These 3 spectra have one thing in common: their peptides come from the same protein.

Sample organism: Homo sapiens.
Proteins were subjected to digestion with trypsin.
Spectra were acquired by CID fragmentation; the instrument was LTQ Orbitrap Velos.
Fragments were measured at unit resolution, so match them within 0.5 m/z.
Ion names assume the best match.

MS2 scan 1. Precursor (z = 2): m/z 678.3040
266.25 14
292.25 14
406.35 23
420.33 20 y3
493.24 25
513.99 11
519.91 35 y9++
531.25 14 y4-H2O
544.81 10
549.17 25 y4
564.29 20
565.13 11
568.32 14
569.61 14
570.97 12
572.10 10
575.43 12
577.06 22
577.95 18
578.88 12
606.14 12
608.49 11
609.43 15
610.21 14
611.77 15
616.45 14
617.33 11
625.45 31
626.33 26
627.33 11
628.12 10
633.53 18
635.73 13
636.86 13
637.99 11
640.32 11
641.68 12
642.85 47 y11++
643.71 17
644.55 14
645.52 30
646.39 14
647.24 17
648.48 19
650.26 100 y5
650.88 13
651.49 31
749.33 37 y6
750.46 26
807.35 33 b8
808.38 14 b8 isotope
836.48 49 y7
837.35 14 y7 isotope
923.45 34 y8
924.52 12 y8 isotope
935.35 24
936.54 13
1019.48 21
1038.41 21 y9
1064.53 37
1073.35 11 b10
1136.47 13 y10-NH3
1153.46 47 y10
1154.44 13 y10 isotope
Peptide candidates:
1. AMDDSSVTEHQK(+8) | confident

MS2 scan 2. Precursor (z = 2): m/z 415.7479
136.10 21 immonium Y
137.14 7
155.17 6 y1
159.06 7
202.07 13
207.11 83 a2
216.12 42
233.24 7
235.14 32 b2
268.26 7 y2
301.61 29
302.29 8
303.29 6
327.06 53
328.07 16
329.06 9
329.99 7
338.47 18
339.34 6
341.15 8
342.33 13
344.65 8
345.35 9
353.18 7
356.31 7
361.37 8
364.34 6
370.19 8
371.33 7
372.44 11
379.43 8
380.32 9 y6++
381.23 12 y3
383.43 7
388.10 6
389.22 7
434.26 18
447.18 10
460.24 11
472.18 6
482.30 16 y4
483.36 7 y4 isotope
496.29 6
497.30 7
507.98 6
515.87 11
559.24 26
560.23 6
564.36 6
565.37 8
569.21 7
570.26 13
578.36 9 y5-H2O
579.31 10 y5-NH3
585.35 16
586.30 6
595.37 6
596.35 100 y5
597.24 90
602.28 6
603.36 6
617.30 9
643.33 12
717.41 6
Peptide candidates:
1. AYNTLIK(+8) | confident

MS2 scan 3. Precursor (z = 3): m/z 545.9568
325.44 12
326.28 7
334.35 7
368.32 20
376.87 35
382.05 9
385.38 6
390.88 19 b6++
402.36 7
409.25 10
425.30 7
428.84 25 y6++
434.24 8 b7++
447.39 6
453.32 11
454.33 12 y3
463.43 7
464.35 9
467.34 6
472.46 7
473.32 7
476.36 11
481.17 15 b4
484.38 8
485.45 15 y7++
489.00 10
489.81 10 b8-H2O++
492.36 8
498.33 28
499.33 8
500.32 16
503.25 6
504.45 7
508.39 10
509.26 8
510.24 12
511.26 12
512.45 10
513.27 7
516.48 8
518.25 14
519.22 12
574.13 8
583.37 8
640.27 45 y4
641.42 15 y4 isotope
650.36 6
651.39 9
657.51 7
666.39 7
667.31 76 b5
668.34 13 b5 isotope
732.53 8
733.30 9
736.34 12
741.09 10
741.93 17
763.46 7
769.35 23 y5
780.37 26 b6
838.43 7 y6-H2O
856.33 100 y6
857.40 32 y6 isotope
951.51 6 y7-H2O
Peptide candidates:
1. K(+8)TENWLSEWWLK(+8) | confident

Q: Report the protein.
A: Carnitine O-acetyltransferase (CRAT, P43155).

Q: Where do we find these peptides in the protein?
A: KTENWLSEWWLK (93-104), AYNTLIK (262-268), AMDDSSVTEHQK (481-492).

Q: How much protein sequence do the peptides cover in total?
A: They account for 31 of the protein's 626 residues (5%).